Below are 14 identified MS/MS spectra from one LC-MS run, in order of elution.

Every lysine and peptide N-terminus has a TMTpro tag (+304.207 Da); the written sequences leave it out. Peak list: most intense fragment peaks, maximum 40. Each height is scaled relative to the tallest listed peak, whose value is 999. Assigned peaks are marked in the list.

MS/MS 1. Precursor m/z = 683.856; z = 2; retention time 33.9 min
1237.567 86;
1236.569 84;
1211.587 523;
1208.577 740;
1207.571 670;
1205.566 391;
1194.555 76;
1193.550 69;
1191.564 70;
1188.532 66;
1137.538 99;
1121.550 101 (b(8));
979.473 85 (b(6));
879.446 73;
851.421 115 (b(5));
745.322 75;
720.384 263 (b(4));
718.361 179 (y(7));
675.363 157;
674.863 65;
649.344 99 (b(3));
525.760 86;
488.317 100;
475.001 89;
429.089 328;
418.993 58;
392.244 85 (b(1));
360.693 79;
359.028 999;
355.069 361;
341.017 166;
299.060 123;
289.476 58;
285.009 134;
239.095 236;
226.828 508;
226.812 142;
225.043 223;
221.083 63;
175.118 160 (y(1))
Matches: {"SQEAMQAAAR": 0.90}
PTMs: only the fixed ones
Molecular formula: C49[13C]7H96N16[15N]2O19S
Calculated monoisotopic mass: 1365.6995 Da
Share of listed intensity explained: 13%
Bond coverage: 7 of 9
From protein: Chaperone protein ClpB (clpB, Q6MIV0)
Location: 5-14
Organism: Bdellovibrio bacteriovorus

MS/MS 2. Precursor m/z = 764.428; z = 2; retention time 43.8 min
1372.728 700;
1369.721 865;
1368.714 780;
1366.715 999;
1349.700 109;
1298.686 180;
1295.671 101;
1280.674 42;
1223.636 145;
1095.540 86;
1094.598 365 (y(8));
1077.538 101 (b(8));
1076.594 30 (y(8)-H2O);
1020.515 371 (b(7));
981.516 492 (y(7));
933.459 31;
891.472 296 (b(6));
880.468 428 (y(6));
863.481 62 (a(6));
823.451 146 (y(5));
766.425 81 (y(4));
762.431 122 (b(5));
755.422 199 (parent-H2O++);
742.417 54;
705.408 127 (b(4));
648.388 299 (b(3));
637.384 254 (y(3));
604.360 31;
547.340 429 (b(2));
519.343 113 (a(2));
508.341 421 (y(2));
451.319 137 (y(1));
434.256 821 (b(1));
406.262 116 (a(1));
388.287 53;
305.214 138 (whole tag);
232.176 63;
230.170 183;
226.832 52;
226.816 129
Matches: {"EITGGEEGK": 0.99}
PTMs: only the fixed ones
Molecular formula: C53[13C]14H112N12[15N]4O23
Calculated monoisotopic mass: 1526.8437 Da
Share of listed intensity explained: 55%
Bond coverage: 8 of 8
From protein: Flagellar hook protein FlgE (flgE, Q6MHY9)
Location: 225-233
Organism: Bdellovibrio bacteriovorus

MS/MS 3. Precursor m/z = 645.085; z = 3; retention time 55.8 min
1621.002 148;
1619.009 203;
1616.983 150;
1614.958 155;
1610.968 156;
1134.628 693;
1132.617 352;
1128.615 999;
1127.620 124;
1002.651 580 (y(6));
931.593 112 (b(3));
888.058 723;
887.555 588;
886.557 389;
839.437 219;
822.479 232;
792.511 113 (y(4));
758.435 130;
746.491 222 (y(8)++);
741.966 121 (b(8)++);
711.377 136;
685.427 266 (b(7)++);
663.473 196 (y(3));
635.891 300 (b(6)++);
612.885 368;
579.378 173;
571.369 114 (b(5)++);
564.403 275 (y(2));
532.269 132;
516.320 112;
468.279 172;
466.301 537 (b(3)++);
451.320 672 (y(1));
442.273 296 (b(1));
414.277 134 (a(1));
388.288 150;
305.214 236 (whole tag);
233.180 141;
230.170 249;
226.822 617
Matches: {"HGKPLEVLK": 0.99}
PTMs: only the fixed ones
Molecular formula: C71[13C]21H156N16[15N]6O21
Calculated monoisotopic mass: 1932.2342 Da
Share of listed intensity explained: 36%
Bond coverage: 6 of 8
From protein: Deoxyribodipyrimidine photolyase-class I (phr, Q6ML17)
Location: 78-86
Organism: Bdellovibrio bacteriovorus

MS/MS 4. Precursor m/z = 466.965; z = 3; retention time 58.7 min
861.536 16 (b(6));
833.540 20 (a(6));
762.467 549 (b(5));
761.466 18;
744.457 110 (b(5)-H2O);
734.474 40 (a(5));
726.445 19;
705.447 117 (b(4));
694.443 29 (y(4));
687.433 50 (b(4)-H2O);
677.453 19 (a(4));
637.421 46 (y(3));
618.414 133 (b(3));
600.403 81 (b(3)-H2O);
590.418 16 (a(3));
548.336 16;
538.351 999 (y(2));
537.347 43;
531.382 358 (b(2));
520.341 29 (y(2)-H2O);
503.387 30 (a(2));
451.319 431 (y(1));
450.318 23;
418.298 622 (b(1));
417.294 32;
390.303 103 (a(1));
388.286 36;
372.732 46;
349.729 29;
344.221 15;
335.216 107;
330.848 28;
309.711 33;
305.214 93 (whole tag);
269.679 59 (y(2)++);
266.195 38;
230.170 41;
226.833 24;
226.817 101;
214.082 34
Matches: {"LISSGVSK": 0.99}
PTMs: only the fixed ones
Molecular formula: C50[13C]14H113N11[15N]4O18
Calculated monoisotopic mass: 1397.8739 Da
Share of listed intensity explained: 85%
Bond coverage: 7 of 7
From protein: FHA domain-containing protein (Bd0472, Q6MQJ4)
Location: 35-42
Organism: Bdellovibrio bacteriovorus

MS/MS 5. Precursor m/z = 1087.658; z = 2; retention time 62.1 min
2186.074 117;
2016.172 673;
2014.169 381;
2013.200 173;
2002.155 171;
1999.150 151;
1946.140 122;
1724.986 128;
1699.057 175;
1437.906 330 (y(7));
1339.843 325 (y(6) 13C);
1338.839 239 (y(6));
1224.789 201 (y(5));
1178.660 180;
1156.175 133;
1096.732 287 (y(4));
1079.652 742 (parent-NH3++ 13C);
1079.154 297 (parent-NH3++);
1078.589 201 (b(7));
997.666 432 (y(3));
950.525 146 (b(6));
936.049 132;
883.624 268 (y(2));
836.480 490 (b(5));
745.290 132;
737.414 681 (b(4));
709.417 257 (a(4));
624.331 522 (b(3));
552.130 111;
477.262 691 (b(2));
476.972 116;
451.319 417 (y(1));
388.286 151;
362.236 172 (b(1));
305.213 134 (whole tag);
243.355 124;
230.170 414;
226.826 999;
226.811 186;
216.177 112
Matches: {"GDFIVNQVNKK": 0.99}
PTMs: only the fixed ones
Molecular formula: C80[13C]21H167N19[15N]6O26
Calculated monoisotopic mass: 2173.3041 Da
Share of listed intensity explained: 58%
Bond coverage: 10 of 10
From protein: Elongation factor G 2 (fusA2, Q6MP77)
Location: 339-349
Organism: Bdellovibrio bacteriovorus

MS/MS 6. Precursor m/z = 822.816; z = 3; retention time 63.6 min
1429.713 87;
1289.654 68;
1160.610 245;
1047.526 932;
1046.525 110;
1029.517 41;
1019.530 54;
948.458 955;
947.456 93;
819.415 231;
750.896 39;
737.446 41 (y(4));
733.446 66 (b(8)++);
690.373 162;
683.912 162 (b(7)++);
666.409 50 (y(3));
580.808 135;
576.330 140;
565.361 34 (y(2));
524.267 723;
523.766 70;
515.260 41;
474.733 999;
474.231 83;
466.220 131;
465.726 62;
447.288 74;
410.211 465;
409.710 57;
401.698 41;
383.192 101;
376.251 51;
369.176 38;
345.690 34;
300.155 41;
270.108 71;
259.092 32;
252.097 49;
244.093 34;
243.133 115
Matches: {"VKNSLTDVYTATNK": 0.90}
PTMs: only the fixed ones
Molecular formula: C91[13C]21H187N21[15N]6O33
Calculated monoisotopic mass: 2465.4311 Da
Share of listed intensity explained: 5%
Bond coverage: 5 of 13
From protein: Uncharacterized protein (Bd3772, Q6MGZ3)
Location: 179-192
Organism: Bdellovibrio bacteriovorus

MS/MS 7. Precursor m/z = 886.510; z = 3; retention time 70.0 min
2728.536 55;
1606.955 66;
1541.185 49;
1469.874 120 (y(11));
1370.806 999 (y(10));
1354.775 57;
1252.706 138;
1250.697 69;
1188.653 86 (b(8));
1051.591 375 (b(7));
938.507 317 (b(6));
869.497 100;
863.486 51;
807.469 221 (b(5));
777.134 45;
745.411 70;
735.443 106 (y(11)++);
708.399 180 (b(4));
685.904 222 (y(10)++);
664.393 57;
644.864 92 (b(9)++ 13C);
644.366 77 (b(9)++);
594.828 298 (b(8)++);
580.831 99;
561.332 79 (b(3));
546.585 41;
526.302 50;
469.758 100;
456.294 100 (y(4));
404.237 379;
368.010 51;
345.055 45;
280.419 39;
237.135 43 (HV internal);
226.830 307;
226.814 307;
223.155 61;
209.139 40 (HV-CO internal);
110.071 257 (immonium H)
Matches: {"AGQFVMLHVPQGEAKPALR": 0.90}
PTMs: only the fixed ones
Molecular formula: C108[13C]14H199N29[15N]4O30S
Calculated monoisotopic mass: 2656.5132 Da
Share of listed intensity explained: 62%
Bond coverage: 8 of 18
From protein: Phenol 2-monooxygenase (Bd2437, Q6MKF7)
Location: 39-57
Organism: Bdellovibrio bacteriovorus

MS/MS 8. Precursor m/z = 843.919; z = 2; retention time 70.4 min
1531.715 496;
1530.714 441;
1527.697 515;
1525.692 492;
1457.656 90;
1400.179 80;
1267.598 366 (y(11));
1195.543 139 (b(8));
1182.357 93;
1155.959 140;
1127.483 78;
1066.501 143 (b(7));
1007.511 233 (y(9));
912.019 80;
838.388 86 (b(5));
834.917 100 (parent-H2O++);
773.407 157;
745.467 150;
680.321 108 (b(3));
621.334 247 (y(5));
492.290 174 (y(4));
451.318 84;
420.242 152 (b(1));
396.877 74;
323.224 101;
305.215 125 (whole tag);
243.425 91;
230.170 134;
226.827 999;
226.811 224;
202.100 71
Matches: {"DMEGTVEEIGFR": 0.90}
PTMs: only the fixed ones
Molecular formula: C66[13C]7H116N16[15N]2O25S
Calculated monoisotopic mass: 1685.8255 Da
Share of listed intensity explained: 29%
Bond coverage: 5 of 11
From protein: Mechanosensitive ion channel protein MscS (Bd2695, Q6MJS4)
Location: 232-243
Organism: Bdellovibrio bacteriovorus

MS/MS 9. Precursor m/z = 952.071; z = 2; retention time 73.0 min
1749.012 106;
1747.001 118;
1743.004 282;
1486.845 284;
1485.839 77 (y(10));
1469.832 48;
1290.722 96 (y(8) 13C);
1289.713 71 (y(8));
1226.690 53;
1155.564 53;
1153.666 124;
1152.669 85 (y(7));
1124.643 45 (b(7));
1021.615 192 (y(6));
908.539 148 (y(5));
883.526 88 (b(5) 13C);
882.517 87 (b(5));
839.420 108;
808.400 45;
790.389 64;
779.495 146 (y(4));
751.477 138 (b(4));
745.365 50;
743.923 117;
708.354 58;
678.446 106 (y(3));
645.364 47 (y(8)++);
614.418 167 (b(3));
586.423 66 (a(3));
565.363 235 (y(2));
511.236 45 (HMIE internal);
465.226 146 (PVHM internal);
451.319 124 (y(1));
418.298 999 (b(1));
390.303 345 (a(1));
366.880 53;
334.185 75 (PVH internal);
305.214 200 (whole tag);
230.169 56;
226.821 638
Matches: {"IPVHMIETINK": 0.99}
PTMs: only the fixed ones
Molecular formula: C74[13C]14H149N17[15N]4O22S
Calculated monoisotopic mass: 1902.1258 Da
Share of listed intensity explained: 62%
Bond coverage: 9 of 10
From protein: RNA polymerase sigma factor SigA (rpoD, Q6MR57)
Location: 448-458
Organism: Bdellovibrio bacteriovorus

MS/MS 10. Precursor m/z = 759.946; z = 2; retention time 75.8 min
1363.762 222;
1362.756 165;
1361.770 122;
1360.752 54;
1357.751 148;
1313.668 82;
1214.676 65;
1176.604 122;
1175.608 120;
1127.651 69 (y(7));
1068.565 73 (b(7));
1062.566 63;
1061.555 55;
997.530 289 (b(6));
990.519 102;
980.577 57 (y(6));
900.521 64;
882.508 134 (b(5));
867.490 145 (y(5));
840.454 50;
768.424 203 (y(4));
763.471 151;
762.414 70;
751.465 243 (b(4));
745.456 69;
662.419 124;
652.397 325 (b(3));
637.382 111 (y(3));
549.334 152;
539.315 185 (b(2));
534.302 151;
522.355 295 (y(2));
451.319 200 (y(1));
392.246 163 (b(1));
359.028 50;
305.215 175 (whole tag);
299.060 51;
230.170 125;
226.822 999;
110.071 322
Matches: {"SFLVMDAK": 0.99}
PTMs: only the fixed ones
Molecular formula: C57[13C]14H117N11[15N]4O18S
Calculated monoisotopic mass: 1517.8773 Da
Share of listed intensity explained: 42%
Bond coverage: 7 of 7
From protein: Heme biosynthesis (Bd3357, Q6MI22)
Location: 326-333
Organism: Bdellovibrio bacteriovorus

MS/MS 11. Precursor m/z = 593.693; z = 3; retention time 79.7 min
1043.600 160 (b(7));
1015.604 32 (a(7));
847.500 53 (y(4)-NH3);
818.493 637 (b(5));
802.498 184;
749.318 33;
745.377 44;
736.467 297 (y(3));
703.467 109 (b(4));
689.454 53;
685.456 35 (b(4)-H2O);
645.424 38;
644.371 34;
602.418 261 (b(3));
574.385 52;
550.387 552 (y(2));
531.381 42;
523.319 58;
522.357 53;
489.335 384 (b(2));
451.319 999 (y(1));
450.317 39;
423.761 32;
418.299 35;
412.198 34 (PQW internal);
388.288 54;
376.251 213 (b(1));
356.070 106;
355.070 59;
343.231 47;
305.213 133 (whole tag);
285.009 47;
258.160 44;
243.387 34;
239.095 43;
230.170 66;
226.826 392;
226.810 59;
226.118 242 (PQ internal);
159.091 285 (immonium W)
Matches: {"ALLTDPQWVK": 0.99}
PTMs: only the fixed ones
Molecular formula: C71[13C]14H137N15[15N]4O21
Calculated monoisotopic mass: 1778.0588 Da
Share of listed intensity explained: 73%
Bond coverage: 8 of 9
From protein: FMN oxidoreductase (Bd2664, Q6MJV4)
Location: 325-334
Organism: Bdellovibrio bacteriovorus

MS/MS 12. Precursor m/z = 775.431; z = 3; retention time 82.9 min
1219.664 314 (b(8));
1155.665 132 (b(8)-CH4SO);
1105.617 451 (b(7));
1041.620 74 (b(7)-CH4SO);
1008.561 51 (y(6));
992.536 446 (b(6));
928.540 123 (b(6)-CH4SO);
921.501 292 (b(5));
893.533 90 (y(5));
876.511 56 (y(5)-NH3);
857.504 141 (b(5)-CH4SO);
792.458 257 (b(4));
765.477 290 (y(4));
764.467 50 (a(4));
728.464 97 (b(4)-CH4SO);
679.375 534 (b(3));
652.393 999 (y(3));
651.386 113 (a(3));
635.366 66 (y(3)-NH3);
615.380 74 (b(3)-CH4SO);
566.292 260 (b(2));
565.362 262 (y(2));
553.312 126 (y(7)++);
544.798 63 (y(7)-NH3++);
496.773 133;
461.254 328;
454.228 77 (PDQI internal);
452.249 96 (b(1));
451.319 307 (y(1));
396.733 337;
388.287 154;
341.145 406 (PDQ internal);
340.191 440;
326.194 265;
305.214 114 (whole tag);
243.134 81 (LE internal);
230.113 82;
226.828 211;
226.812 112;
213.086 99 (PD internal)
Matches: {"M(ox)NLLEALNPDQISNK": 0.99}
PTMs: oxidation on M1
Molecular formula: C88[13C]14H172N22[15N]4O32S
Calculated monoisotopic mass: 2323.2703 Da
Share of listed intensity explained: 76%
Bond coverage: 14 of 14
From protein: PotD protein (potD, Q6MN45)
Location: 90-104
Organism: Bdellovibrio bacteriovorus

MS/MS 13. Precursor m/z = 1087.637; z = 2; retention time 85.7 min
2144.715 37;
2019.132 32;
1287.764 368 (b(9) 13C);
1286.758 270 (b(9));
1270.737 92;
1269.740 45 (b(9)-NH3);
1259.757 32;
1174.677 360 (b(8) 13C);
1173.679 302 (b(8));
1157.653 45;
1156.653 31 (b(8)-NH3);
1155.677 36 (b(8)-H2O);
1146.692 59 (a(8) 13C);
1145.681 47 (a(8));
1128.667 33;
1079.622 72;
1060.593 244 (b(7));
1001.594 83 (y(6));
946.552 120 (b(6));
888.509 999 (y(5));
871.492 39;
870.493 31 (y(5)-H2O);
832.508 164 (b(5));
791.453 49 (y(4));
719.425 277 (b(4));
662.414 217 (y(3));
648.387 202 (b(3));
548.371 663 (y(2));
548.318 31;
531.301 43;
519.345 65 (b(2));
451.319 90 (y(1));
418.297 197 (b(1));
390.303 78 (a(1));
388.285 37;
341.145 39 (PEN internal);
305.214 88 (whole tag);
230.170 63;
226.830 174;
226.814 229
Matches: {"LTEALNNLIPENPK": 0.99}
PTMs: only the fixed ones
Molecular formula: C85[13C]14H166N20[15N]4O29
Calculated monoisotopic mass: 2173.2604 Da
Share of listed intensity explained: 84%
Bond coverage: 13 of 13
From protein: Propionyl-CoA carboxylase beta chain (pccB, Q6MGR4)
Location: 273-286
Organism: Bdellovibrio bacteriovorus

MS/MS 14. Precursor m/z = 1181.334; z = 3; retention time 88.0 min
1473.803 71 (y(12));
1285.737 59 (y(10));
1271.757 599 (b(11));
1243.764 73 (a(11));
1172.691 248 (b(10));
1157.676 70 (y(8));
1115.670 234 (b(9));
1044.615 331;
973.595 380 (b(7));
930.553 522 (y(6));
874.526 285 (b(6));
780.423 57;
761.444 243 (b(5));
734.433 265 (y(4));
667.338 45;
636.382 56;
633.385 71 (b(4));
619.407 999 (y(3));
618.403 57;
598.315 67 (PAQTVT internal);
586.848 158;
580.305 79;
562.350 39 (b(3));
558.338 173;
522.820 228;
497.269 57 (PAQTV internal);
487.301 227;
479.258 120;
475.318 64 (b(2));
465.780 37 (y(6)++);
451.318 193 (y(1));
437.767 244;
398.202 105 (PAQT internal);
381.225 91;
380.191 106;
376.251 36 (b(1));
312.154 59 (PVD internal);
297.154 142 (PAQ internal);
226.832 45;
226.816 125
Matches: {"AVSAQLVAAGVPAQTVTSIGMGALNPVDPAK": 0.99}
PTMs: only the fixed ones
Molecular formula: C144[13C]14H267N37[15N]4O47S
Calculated monoisotopic mass: 3540.9835 Da
Share of listed intensity explained: 70%
Bond coverage: 17 of 30
From protein: Putative outer membrane protein (yiaD, Q6MJK7)
Location: 159-189
Organism: Bdellovibrio bacteriovorus

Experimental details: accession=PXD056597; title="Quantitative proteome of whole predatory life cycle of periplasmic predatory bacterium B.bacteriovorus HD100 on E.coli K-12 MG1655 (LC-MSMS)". Species: Bdellovibrio bacteriovorus HD100. Recorded for this sample: strain: HD100 and K-12 MG1655; material: cell pellet; genotype: wild type; medium: Ca/HEPES buffer. The protease here was trypsin. Spectra were acquired on Orbitrap Fusion Lumos.